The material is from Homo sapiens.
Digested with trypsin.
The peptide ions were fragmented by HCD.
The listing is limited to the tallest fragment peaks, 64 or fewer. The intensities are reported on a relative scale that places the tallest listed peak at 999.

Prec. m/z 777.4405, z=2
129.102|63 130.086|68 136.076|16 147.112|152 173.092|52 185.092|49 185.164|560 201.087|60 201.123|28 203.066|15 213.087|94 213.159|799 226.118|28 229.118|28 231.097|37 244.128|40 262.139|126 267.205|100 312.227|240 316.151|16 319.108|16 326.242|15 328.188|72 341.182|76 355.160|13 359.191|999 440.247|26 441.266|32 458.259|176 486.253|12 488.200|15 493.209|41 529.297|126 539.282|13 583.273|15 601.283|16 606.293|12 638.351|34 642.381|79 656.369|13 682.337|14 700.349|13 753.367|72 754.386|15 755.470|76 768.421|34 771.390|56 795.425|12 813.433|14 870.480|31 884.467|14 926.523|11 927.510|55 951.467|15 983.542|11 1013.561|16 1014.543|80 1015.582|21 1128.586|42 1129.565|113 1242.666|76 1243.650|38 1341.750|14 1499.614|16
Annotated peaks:
| m/z | ion |
|---|---|
| 147.112 | y1 +K |
| 262.139 | y2 +D |
| 359.191 | y3 +P |
| 458.259 | y4 +V |
| 529.297 | y5 +A |
| 642.381 | y6 +I |
| 755.470 | y7 +L |
| 927.510 | y9 +GN[Deamidated] |
| 1014.543 | y10 +S |
| 1129.565 | y11 +D |
| 213.159 | b2 +VL |
| 312.227 | b3 +V |
| 129.102 | y1-H2O |
| 130.086 | y1-NH3 |
| 244.128 | y2-H2O |
| 341.182 | y3-H2O |
| 440.247 | y4-H2O |
| 185.164 | a2 |
| 185.092 | int PD-CO |
| 201.123 | int LD-CO |
| 203.066 | int DS |
| 213.087 | int PD |
| 229.118 | int LD |
| 316.151 | int LDS |
| 326.242 | int LVL |
| 328.188 | int VLD |
| 441.266 | int LVLD |
Best candidate: VLVLDSGN[Deamidated]LIAVPDK
Estimated confidence: 0.99
Formula: C70H120N16O23 | Error: -3.1 ppm | Residues the ladder does not order: V1-L2, G7-N8